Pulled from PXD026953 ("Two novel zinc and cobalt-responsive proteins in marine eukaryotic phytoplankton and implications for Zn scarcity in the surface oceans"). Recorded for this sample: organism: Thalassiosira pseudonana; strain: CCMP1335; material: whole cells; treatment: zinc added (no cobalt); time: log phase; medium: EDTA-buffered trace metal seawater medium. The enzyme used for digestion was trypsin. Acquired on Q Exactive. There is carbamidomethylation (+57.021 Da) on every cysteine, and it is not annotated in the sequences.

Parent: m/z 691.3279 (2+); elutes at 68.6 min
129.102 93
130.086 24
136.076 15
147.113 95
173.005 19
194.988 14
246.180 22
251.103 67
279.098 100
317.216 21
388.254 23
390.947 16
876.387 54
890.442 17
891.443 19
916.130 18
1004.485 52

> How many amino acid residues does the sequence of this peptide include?
A total of 12 residues.

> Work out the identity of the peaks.
147.11: y1, 246.18: y2, 317.22: y3, 388.25: y4, 876.39: y8, 1004.49: y9, 279.10: b2, 129.10: y1-H2O, 130.09: y1-NH3, 251.10: a2, 136.08: Imm-Y

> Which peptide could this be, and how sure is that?
DYVKDEEDAAVK
Match probability: 99%
Alternatives: none